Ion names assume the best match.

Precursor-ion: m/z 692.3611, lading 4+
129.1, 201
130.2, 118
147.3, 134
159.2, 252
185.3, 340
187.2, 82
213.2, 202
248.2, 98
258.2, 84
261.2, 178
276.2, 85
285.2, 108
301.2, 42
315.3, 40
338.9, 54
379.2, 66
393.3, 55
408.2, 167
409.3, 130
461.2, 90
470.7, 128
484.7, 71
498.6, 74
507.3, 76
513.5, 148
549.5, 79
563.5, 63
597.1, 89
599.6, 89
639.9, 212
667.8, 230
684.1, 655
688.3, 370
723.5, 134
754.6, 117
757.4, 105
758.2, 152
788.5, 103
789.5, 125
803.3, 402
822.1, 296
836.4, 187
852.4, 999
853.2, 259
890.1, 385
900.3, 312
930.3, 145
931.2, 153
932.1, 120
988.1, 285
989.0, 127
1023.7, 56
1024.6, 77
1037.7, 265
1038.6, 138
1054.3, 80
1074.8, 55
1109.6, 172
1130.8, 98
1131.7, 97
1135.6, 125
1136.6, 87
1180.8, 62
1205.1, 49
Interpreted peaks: y(1) = 147.3; y(2) = 261.2; y(3) = 408.2; y(4) = 507.3; y(14)^2 = 822.1; y(16)^2 = 900.3; y(19)^2 = 1054.3; y(20)^2 = 1135.6; y(21)^3 = 803.3; y(22)^3 = 852.4; y(23)^3 = 890.1; b(2) = 213.2; b(8)^2 = 484.7; b(9)^2 = 513.5; b(14)^2 = 788.5; b(19)^2 = 1037.7; b(20)^2 = 1130.8; b(22)^3 = 836.4; y(1)-18 = 129.1; a(2) = 185.3; b(6)-17 or y(20)^3 = 757.4; b(18)^2 or y(18)-18^2 = 988.1; precursor-18^4 = 688.3; immonium W = 159.2
Proposed sequence: VLFHYNGHGVPRPTVNGEVWVFNK
Confidence in the match: near certain
Mods: none; Explained intensity: 55%; Bond coverage: 14 of 23; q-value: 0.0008; Neutral mass: 2765.415 Da; Order not fixed by the main ion series: N6-H8, P11-T14, V15-V19

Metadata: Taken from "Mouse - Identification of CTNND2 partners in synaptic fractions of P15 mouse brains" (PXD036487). organism=Mus musculus. Experimental condition: strain: Swiss; material: brain synaptic membrane fraction; time: postnatal day 15. Protein cleavage by trypsin. Fragment spectra were generated by HCD and measured on Orbitrap Fusion. Fragments were measured at unit resolution, so match them within 0.5 m/z.